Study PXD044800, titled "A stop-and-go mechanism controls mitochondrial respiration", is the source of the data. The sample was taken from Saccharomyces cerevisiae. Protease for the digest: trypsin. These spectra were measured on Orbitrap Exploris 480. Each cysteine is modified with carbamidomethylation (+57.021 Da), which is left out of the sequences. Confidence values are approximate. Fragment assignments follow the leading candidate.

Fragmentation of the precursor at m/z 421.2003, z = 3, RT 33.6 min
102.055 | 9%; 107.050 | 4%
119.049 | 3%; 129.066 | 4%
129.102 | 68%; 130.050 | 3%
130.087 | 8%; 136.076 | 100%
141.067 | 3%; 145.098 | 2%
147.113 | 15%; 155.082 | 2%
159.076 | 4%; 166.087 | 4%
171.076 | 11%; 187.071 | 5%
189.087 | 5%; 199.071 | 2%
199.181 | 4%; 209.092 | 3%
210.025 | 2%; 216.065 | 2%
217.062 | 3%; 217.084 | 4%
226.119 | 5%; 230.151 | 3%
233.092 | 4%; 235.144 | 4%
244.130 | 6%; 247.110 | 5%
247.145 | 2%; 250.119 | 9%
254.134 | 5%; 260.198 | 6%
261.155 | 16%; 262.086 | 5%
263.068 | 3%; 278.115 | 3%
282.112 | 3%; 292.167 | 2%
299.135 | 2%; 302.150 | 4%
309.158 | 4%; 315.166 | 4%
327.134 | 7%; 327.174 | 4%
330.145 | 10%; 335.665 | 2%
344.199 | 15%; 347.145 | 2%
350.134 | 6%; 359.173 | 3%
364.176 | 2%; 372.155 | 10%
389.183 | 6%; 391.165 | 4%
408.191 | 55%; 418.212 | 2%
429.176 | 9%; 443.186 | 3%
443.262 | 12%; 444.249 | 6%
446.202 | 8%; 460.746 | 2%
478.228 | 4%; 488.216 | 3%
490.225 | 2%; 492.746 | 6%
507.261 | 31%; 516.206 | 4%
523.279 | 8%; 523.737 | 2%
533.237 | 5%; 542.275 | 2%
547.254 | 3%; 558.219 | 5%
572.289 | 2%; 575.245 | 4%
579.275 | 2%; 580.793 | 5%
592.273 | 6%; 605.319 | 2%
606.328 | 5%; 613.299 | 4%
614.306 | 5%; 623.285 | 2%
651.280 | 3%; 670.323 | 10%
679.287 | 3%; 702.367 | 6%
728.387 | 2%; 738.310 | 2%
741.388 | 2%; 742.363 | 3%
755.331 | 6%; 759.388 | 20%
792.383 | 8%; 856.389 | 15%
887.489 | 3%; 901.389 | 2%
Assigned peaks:
147.113 y1 +K
261.155 y2 +N
408.191 y3 +M[+15.9949]
507.261 y4 +V
254.134 y4^2+
670.323 y5 +Y
335.665 y5^2+
856.389 y7 +GE
492.746 y8^2+ +K
278.115 b2 +NY
592.273 b5 +KGE
755.331 b6 +Y
129.102 y1-H2O
130.087 y1-NH3
244.130 y2-NH3
391.165 y3-NH3
443.262 y4-CH4SO
606.328 y5-CH4SO
460.746 y8-CH4SO^2+
389.183 b3-NH3
446.202 b4-NH3
575.245 b5-NH3
738.310 b6-NH3
250.119 a2
159.076 int(GE-CO)
187.071 int(GE)
247.110 int(VM[+15.9949])
262.086 int(M[+15.9949]N)
292.167 int(YK)
315.166 int(KGE)
350.134 int(GEY)
478.228 int(YKGE)
102.055 immonium E
136.076 immonium Y
Interpretation: NYKGEYVM[+15.9949]NK
Confidence: 0.99
Modifications: oxidation on M8 | Molecular formula: C55H84N14O18S | Matched intensity: 61% | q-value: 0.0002 | Protein's organism: Saccharomyces cerevisiae | Observed mass: 1260.579 Da